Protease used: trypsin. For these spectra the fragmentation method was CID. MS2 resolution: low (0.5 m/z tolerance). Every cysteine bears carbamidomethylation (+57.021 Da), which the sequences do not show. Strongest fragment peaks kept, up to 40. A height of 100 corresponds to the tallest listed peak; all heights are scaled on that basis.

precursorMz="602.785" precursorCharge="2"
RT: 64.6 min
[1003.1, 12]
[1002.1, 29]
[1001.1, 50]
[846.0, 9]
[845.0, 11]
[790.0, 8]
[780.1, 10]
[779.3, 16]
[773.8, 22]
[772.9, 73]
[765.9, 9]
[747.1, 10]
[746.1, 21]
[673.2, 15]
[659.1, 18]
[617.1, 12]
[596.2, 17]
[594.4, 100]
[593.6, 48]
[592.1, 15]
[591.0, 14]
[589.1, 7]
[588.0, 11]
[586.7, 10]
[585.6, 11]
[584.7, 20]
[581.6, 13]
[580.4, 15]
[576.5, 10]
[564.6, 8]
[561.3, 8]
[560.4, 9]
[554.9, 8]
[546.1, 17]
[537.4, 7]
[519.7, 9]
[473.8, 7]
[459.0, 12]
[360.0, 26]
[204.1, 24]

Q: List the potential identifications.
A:
1. [-17.0265]-QFAEEAWGVGK 0.95

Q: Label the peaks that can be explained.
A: y2 = 204.1, y4 = 360.0, b4 = 459.0, y9++ = 473.8, y5 = 546.1, b5 = 588.0, precursor-H2O++ = 593.6, precursor-NH3++ = 594.4, y6 = 617.1, b6 = 659.1, y7 = 746.1, y7 13C = 747.1, b7 = 845.0, b9 = 1001.1, b9 13C = 1002.1

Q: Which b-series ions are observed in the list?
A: b4, b5, b6, b7 and b9.

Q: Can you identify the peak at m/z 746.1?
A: m/z 746.1 corresponds to y7, i.e. the last 7 residues (EAWGVGK), charge 1+.